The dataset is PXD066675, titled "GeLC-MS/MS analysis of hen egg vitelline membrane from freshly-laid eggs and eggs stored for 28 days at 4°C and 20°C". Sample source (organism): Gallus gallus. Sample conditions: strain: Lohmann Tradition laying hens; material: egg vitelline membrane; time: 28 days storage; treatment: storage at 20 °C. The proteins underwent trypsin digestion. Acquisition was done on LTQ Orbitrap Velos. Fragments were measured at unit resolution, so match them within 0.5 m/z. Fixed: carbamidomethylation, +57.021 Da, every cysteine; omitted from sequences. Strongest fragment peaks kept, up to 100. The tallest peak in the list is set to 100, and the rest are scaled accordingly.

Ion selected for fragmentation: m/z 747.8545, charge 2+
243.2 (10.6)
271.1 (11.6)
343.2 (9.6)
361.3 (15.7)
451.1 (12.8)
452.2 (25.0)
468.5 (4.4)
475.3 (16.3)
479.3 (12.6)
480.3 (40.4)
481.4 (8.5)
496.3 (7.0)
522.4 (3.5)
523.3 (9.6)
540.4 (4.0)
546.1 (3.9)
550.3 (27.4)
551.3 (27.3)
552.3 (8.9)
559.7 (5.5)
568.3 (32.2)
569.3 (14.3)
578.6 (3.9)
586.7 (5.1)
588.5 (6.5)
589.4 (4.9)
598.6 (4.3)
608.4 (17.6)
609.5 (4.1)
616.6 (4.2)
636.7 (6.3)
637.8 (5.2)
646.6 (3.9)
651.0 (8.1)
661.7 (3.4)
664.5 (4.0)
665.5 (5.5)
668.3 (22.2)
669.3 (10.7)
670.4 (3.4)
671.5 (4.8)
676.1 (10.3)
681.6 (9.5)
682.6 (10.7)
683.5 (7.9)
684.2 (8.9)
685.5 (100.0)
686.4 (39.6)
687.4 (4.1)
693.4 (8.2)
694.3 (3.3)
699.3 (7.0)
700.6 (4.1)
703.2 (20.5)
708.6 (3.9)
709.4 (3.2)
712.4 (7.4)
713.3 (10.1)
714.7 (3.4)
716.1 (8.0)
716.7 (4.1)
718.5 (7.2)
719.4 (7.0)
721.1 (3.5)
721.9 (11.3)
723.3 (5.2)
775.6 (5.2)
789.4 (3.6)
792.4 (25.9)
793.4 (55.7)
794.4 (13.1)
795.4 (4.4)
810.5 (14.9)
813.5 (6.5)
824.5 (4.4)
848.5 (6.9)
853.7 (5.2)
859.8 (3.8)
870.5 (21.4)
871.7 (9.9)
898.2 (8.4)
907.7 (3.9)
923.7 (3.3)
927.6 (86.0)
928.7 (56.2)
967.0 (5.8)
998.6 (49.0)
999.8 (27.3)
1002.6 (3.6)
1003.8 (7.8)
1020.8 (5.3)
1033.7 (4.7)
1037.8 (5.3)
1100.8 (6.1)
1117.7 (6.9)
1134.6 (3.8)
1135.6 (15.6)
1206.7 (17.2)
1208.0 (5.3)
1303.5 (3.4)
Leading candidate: QCAHAGGQPLNWR
How sure: 0.99
Modifications: only the fixed ones
Elemental formula: C63H95N23O18S
Mass error: -0.1 ppm
Cleavages seen: 10 of 12
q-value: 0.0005
Protein match: VWFD domain-containing protein (MUC5ACL, A0A8V0ZTK4)
Residues: 268-280
Explained peaks:
  271.1 b2-H2O
  343.2 b3-NH3
  361.3 y2
  475.3 y3
  479.3 b4-H2O
  480.3 b4-NH3
  481.4 b4-NH3 isotope
  540.4 a5
  550.3 b5-H2O
  568.3 b5
  569.3 b5 isotope
  588.5 y4
  608.4 b6-NH3
  609.5 b6-NH3 isotope
  685.5 y5
  686.4 y5 isotope
  792.4 b8-H2O
  793.4 b8-NH3
  794.4 b8-NH3 isotope
  810.5 b8
  813.5 y6
  870.5 y7
  871.7 y7 isotope
  927.6 y8
  928.7 y8 isotope
  998.6 y9
  999.8 y9 isotope
  1002.6 b10-H2O
  1134.6 b11
  1135.6 y10
  1206.7 y11